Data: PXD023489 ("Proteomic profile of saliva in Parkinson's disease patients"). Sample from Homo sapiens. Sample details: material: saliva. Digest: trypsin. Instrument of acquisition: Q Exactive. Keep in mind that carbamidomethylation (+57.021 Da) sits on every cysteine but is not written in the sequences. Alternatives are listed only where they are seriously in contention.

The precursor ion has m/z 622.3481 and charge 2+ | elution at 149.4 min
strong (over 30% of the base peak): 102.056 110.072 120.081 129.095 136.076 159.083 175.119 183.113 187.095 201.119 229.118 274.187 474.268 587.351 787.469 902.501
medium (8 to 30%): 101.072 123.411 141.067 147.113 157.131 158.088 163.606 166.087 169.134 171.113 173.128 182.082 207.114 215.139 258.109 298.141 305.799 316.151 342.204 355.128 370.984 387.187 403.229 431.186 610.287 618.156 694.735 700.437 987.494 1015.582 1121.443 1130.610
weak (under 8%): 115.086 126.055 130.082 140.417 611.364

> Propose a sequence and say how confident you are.
LDLDSIIAEVR
P(correct): 0.99
Other candidates: n/a

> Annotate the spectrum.
102.06 Imm-E
175.12 y1
229.12 b2
274.19 y2
298.14 int. LDS-H2O
316.15 int. LDS
342.20 b3
403.23 y3
474.27 y4
587.35 y5
700.44 y6
787.47 y7
902.50 y8
1015.58 y9
1130.61 y10